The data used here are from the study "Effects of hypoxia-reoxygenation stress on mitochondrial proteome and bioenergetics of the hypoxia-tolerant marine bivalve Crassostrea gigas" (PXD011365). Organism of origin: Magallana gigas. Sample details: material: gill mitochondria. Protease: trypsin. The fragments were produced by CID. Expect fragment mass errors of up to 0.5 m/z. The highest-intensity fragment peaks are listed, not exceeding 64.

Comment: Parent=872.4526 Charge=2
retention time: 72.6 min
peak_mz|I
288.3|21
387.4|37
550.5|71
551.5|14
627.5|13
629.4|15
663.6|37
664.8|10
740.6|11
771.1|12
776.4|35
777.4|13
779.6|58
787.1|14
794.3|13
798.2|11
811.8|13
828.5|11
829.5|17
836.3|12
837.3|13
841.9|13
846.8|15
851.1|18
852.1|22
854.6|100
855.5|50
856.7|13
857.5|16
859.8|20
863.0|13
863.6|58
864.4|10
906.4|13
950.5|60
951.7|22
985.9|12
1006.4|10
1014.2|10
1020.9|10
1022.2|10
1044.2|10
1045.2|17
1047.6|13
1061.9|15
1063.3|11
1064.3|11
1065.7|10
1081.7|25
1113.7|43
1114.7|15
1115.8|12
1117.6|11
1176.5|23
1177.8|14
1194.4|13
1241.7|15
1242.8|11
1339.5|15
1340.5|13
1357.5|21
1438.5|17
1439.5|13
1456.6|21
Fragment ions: 288.3: y2; 387.4: y3; 550.5: y4; 663.6: y5; 776.4: y6; 950.5: y8; 1113.7: y9; 1241.7: y10; 779.6: y13++; 794.3: b7; 1081.7: b10; 1357.5: b12; 1456.6: b13; 1176.5: b11-H2O; 551.5: y4 13C; 664.8: y5 13C; 951.7: y8 13C; 1114.7: y9 13C; 1242.8: y10 13C
Call: SVSNDQYSSLLYVLR
Reliability: 0.99
Also possible: none
Mods: none; Formula: C77H122N20O26; Theoretical neutral mass: 1742.8839 Da; Precursor mass error: +3.9 ppm; Matched intensity: 42%; Bond coverage: 9 of 14; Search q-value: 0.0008